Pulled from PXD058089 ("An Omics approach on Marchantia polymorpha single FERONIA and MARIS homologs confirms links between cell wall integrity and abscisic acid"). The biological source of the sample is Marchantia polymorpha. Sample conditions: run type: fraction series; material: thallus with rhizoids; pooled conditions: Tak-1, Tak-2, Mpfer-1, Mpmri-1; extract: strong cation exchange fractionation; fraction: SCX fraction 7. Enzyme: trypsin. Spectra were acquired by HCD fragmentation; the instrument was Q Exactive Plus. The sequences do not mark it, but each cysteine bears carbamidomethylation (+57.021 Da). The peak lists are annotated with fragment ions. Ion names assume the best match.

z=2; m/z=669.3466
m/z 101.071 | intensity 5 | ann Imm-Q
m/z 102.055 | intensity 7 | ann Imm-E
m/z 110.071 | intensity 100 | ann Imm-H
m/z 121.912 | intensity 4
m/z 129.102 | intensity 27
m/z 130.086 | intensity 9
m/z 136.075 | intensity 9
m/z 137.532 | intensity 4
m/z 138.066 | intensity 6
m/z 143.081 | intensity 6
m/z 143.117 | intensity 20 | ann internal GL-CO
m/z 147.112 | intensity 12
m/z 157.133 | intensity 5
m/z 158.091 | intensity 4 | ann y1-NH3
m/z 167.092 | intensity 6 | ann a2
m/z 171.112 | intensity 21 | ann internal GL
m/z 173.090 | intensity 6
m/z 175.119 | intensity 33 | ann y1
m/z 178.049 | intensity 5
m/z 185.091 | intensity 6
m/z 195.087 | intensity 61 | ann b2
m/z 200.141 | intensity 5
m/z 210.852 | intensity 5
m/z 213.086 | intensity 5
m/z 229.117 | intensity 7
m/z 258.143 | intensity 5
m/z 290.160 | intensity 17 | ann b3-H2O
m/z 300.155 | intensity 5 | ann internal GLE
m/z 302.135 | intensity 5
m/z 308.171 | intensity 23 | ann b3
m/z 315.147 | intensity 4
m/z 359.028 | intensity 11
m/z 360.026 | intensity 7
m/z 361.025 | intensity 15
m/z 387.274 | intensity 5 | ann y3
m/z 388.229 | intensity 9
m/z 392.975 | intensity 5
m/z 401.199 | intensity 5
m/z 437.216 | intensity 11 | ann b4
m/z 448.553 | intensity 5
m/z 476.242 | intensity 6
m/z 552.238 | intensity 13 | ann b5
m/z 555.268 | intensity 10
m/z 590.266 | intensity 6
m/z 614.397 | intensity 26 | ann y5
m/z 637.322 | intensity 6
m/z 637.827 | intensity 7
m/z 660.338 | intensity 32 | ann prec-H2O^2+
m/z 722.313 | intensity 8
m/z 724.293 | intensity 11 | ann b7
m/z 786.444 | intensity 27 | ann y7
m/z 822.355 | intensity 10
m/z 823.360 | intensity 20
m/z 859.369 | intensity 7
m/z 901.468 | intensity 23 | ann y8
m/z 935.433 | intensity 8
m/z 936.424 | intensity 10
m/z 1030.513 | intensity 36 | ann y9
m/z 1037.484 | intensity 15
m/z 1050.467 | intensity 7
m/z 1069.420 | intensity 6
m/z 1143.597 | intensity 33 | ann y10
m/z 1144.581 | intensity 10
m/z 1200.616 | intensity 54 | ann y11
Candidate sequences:
- HGLEDGDQVVLR 99%
Molecular formula: C56H92N18O20
Precursor mass error: +3.8 ppm
Explained intensity: 63%
Protein: Ubiquitin-activating enzyme E1 C-terminal domain-containing protein (AXG93_2036s1040, A0A176VYH8)
Position in protein: 209-220
Observed mass: 1336.679 Da
Residues whose order the peaks leave open: G6-D7, Q8-V9, V10-L11